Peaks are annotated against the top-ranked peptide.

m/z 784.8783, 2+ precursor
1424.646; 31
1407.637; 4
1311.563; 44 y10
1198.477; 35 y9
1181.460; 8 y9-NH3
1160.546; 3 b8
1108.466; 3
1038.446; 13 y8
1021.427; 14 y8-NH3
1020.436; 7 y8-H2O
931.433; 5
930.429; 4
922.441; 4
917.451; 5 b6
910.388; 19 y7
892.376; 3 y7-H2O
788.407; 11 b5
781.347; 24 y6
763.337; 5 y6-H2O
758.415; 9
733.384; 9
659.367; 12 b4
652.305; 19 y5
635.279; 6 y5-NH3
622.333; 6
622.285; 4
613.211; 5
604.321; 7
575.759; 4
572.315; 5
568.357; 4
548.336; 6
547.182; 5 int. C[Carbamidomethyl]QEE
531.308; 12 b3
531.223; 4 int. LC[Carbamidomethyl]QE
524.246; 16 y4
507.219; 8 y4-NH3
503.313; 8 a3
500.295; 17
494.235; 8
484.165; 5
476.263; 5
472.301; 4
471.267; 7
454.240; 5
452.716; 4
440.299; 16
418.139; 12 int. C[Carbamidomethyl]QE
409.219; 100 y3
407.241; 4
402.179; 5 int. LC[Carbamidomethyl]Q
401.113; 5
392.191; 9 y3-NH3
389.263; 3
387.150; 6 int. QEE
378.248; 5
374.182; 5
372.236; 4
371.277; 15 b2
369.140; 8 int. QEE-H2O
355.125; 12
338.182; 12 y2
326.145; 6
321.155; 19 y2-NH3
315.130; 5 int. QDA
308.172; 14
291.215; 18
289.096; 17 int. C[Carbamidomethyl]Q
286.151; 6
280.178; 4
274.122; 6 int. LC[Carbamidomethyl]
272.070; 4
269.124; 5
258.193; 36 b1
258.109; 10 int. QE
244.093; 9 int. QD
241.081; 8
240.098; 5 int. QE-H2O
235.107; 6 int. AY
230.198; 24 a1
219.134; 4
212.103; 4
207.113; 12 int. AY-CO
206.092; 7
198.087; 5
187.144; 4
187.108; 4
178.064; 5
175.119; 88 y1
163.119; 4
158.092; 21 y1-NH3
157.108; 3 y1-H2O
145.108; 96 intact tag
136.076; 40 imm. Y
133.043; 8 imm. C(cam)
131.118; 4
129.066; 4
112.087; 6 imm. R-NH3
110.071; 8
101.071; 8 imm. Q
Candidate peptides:
* [iTRAQ4plex]-ILC[Carbamidomethyl]QEEQDAYR	99%
PTMs: an iTRAQ 4-plex tag on the N-terminus and carbamidomethylation on C3
Precursor mass error: -0.1 ppm
Explained intensity: 72%
Cleavages seen: 10 of 10
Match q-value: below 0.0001
Protein: Lys-63-specific deubiquitinase BRCC36 (Brcc3, P46737)
Residues the ladder does not order: none

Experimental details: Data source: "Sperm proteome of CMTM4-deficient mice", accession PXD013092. The sample was taken from Mus musculus. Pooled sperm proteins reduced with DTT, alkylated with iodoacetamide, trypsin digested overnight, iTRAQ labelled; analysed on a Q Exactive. The peptides result from digestion with trypsin. Analysis was carried out on Q Exactive.